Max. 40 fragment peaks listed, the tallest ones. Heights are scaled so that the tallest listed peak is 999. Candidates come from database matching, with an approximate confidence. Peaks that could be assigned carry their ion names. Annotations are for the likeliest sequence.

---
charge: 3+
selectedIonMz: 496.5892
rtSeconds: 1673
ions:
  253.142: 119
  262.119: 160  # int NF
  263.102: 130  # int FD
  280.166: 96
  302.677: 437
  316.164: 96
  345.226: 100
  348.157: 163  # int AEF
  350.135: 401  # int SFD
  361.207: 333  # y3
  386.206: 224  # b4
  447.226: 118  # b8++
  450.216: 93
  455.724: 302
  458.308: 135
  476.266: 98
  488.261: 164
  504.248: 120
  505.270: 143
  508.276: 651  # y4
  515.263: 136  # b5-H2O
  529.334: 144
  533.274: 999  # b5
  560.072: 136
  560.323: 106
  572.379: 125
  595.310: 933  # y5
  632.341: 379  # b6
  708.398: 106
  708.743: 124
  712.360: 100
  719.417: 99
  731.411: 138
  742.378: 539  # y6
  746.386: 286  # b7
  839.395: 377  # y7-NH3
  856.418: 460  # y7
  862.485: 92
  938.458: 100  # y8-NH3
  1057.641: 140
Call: GKAEFVNFSFDVK (99%)
Monoisotopic mass: 1486.7456 Da; Cleavages seen: 7 of 12; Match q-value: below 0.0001; Protein match: Uncharacterized protein (MXAN_7133, Q1CWH7); Residues: 107-119; Measured neutral mass: 1486.746 Da

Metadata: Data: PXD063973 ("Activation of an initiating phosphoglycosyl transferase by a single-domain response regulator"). The sample was prepared from Myxococcus xanthus DK 1622. The sample: strain: DK1622 background; material: cells. Enzymatic digestion was performed using trypsin. Spectra were acquired by HCD fragmentation; the instrument was Orbitrap Exploris 480.